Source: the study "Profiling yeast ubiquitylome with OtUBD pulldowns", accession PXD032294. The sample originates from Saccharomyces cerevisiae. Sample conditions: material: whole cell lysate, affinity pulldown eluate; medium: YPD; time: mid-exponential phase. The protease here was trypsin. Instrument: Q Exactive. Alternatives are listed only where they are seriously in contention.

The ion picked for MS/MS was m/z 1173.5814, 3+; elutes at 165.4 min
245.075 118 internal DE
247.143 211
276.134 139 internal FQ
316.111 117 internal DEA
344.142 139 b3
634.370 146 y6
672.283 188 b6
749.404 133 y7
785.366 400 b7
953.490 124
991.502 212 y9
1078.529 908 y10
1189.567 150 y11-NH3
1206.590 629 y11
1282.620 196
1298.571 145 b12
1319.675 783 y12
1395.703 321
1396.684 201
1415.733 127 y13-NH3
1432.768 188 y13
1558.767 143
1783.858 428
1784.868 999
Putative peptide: DLDEAQLQEANATGLEIFQLLQSNQDSSTVLK (high, 90%)
Theoretical neutral mass: 3517.7424 Da; Bond coverage: 11 of 31; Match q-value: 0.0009; Species: Saccharomyces cerevisiae; Measured neutral mass: 3517.722 Da; Stretches of unproven order: D1-D3, E4-Q6, Q8-A12, T13-Q19, N24-Q25, S27-K32